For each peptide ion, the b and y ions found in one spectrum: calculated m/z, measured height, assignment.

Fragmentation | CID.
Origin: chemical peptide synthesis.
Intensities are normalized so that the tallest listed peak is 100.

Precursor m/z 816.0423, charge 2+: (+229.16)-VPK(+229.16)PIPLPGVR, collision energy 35
651.927   100 (y10²⁺)
1302.846   56 (y10)
848.535   18 (y8)
329.239   14 (b1)
638.398   13 (y6)
783.549   8 (b3)
993.686   7 (b5)
376.245   4 (y7²⁺)
602.415   4 (b7²⁺)
728.986   4 (b10²⁺)
1203.823   4 (b7)
428.262   3 (y4)
1456.966   3 (b10)
497.347   2 (b5²⁺)
541.346   1 (y5)
603.400   1 (y9²⁺)
679.452   1 (b9²⁺)
1205.793   1 (y9)

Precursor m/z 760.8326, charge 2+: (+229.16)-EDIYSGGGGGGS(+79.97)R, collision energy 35
474.240   100 (b2)
1047.426   36 (y11)
587.324   29 (b3)
359.213   20 (b1)
837.419   19 (b5)
934.341   18 (y10)
684.246   17 (y8)
750.387   16 (b4)
1065.505   15 (b9)
570.203   12 (y6)
627.225   11 (y7)
1008.484   11 (b8)
951.462   10 (b7)
513.182   9 (y5)
1346.546   8 (b12)
771.278   7 (y9)
1122.526   7 (b10)
1162.453   7 (y12)
894.441   5 (b6)
1179.548   5 (b11)
456.160   4 (y4)
342.117   3 (y2)
386.143   2 (y9²⁺)

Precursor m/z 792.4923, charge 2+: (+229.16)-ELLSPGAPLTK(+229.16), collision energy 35
912.572   100 (y7)
672.413   75 (b4)
687.460   56 (y4)
585.381   54 (b3)
999.604   44 (y8)
472.297   37 (b2)
897.524   28 (b7)
359.213   22 (b1)
1112.688   14 (y9)
815.519   12 (y6)
477.323   10 (y2)
1225.772   9 (y10)
376.276   8 (y1)
758.497   7 (y5)
826.487   7 (b6)
1107.661   4 (b9)
1208.709   3 (b10)
590.407   2 (y3)
769.466   2 (b5)
456.789   1 (y7²⁺)

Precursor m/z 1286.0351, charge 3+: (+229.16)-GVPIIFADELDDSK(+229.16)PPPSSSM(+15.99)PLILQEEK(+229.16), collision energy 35
980.046   100 (b14²⁺)
949.511   52 (y15²⁺)
1171.656   43 (b9)
1514.794   43 (b12)
1898.014   43 (y15)
1735.923   32 (y27²⁺)
1959.084   32 (b14)
1703.909   25 (y13)
1042.613   22 (b8)
1198.724   22 (y8)
875.504   18 (y5)
1028.572   18 (b15²⁺)
1399.767   18 (b11)
1229.169   12 (y18²⁺)
1407.746   12 (y21²⁺)
1574.312   12 (y24²⁺)
386.260   10 (b2)
762.419   10 (y4)
1212.657   10 (b19²⁺)
1676.394   10 (b27²⁺)
709.481   8 (b5)
1329.690   8 (b21²⁺)
1434.759   8 (b23²⁺)
1491.301   8 (b24²⁺)
1740.915   8 (b28²⁺)
1800.961   8 (y14)
505.318   5 (y2)
596.397   5 (b4)
856.549   5 (b6)
900.984   5 (y14²⁺)
927.586   5 (b7)
988.588   5 (y6)
1169.141   5 (b18²⁺)
1465.259   5 (y22²⁺)
1500.778   5 (y23²⁺)
1547.843   5 (b25²⁺)
1601.826   5 (b13)
1611.872   5 (b26²⁺)
1630.854   5 (y25²⁺)
376.276   2 (y1)
634.361   2 (y3)
1101.672   2 (y7)
1128.140   2 (y16²⁺)
1343.225   2 (y20²⁺)
1345.760   2 (y9)
1432.792   2 (y10)
1519.824   2 (y11)

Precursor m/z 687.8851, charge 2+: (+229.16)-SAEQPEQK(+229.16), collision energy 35
730.430   100 (y4)
645.341   70 (b4)
517.282   39 (b3)
504.334   32 (y2)
871.436   21 (b6)
388.239   17 (b2)
858.488   16 (y5)
1058.568   14 (y7)
376.276   13 (y1)
317.202   11 (b1)
987.531   9 (y6)
999.494   9 (b7)
633.377   6 (y3)
365.718   2 (y4²⁺)
494.269   2 (y6²⁺)
742.393   2 (b5)

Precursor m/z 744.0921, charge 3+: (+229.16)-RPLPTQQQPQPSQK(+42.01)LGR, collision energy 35
827.473   100 (y7)
1052.585   98 (y9)
589.846   90 (b8²⁺)
702.401   69 (b10²⁺)
590.825   50 (y10²⁺)
525.817   36 (b7²⁺)
1178.684   25 (b8)
526.796   17 (y9²⁺)
1050.626   14 (b7)
922.567   12 (b6)
596.408   10 (b3)
1028.579   10 (b16²⁺)
638.372   9 (b9²⁺)
943.526   9 (b14²⁺)
1000.068   9 (b15²⁺)
386.271   8 (b1)
693.461   8 (b4)
730.421   8 (y6)
817.934   8 (y14²⁺)
461.787   7 (b6²⁺)
955.532   7 (y8)
414.240   6 (y7²⁺)
794.509   6 (b5)
1180.643   6 (y10)
515.330   5 (y4)
858.473   5 (b13²⁺)
345.224   4 (y3)
643.389   4 (y5)
397.758   3 (b5²⁺)
1403.796   3 (b10)
483.324   2 (b2)
654.855   2 (y11²⁺)
718.884   2 (y12²⁺)
750.928   2 (b11²⁺)
1308.702   2 (y11)
232.140   1 (y2)
298.708   1 (b3²⁺)
347.234   1 (b4²⁺)

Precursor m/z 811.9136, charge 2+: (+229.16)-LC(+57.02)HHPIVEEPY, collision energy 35
672.850   100 (b9²⁺)
777.403   39 (b4)
608.329   19 (b8²⁺)
543.808   14 (b7²⁺)
494.273   12 (b6²⁺)
640.344   10 (b3)
721.377   10 (b10²⁺)
987.540   9 (b6)
1086.608   7 (b7)
1344.693   7 (b9)
279.134   6 (y2)
749.372   6 (y6)
846.424   6 (y7)
636.288   4 (y5)
1215.651   4 (b8)
437.731   2 (b5²⁺)
983.483   2 (y8)
503.285   1 (b2)
874.456   1 (b5)

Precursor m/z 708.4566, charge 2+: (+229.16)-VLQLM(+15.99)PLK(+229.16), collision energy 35
586.413   100 (y3)
683.465   54 (b4)
570.381   49 (b3)
830.501   47 (b5)
376.276   43 (y1)
329.239   34 (b1)
489.360   30 (y2)
442.323   29 (b2)
1087.675   27 (y7)
733.448   21 (y4)
846.532   17 (y5)
1040.638   16 (b7)
974.591   13 (y6)
487.799   3 (y6²⁺)
927.553   3 (b6)
544.341   2 (y7²⁺)

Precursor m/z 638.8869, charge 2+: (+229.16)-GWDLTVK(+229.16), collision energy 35
588.298   100 (b3)
689.476   86 (y4)
376.276   25 (y1)
576.392   16 (y3)
804.503   15 (y5)
802.430   14 (b5)
475.344   13 (y2)
701.382   12 (b4)
901.498   12 (b6)
473.271   10 (b2)
287.192   7 (b1)
990.582   7 (y6)

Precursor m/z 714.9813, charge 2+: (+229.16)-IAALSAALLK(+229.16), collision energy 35
831.550   100 (y6)
485.328   84 (b3)
1086.708   84 (y9)
598.413   72 (b4)
827.519   65 (b7)
489.360   64 (y2)
376.276   63 (y1)
940.603   62 (b8)
673.481   59 (y4)
944.634   55 (y7)
414.291   48 (b2)
744.518   48 (y5)
602.444   45 (y3)
343.254   42 (b1)
1015.671   42 (y8)
685.445   41 (b5)
756.482   36 (b6)
1053.687   35 (b9)

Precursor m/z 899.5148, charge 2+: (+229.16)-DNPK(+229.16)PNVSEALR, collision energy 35
727.420   100 (y11²⁺)
885.479   28 (y8)
670.398   27 (y10²⁺)
812.459   13 (b11²⁺)
755.917   10 (b10²⁺)
1339.790   9 (y10)
359.240   8 (y3)
913.551   8 (b4)
1453.832   8 (y11)
345.197   7 (b1)
459.240   6 (b2)
621.872   6 (y9²⁺)
720.398   6 (b9²⁺)
1623.911   6 (b11)
575.315   5 (y5)
1439.789   5 (b9)
562.827   3 (b6²⁺)
674.383   3 (y6)
1124.646   3 (b6)
1223.715   3 (b7)
1242.737   3 (y9)
612.361   2 (b7²⁺)
655.877   2 (b8²⁺)
1510.827   2 (b10)
288.203   1 (y2)
488.283   1 (y4)
556.293   1 (b3)

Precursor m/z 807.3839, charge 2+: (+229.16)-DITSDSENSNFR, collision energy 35
761.388   100 (b5)
853.380   98 (y7)
345.197   26 (b1)
637.305   24 (y5)
1156.487   23 (y10)
977.462   19 (b7)
1269.571   17 (y11)
458.281   12 (b2)
559.329   12 (b3)
1055.439   12 (y9)
1091.505   8 (b8)
1292.580   8 (b10)
1439.649   7 (b11)
646.361   6 (b4)
968.407   6 (y8)
523.262   5 (y4)
848.420   5 (b6)
1178.537   4 (b9)
766.348   3 (y6)
322.187   2 (y2)
436.230   1 (y3)

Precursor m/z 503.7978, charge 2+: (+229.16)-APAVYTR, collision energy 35
706.388   100 (y6)
568.366   53 (b4)
301.207   48 (b1)
731.429   38 (b5)
832.477   21 (b6)
175.119   14 (y1)
469.297   10 (b3)
439.230   4 (y3)
276.167   2 (y2)
353.698   2 (y6²⁺)
538.298   2 (y4)
609.336   2 (y5)